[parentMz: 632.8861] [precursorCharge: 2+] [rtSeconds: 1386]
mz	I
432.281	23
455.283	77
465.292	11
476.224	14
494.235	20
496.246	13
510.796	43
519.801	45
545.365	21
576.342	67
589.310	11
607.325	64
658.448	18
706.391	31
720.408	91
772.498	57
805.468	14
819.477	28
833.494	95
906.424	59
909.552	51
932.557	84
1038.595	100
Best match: IIEHNILVVSK, 0.99
Modified residues: none; Molecular formula: C58H101N15O16; Precursor mass error: +2.0 ppm; Intensity explained: 84%; Cleavages seen: 8 of 10; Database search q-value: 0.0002; Observed mass: 1263.758 Da; Stretches of unproven order: V9-K11
Fragment assignments: y4 432.281, y8++ 455.283, IEHN internal 494.235, y9-H2O++ 510.796, y9++ 519.801, y5 545.365, y10++ 576.342, b5-H2O 589.310, b5 607.325, y6 658.448, b6 720.408, y7 772.498, b7 833.494, y8 909.552, b8 932.557, y9 1038.595

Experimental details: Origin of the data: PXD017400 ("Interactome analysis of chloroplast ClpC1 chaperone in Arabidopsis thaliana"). The analysed material came from Arabidopsis thaliana. Recorded for this sample: material: rosette leaf, StrepTactin affinity eluate. Protein digestion was performed with trypsin. Mass spectrometer: Q Exactive.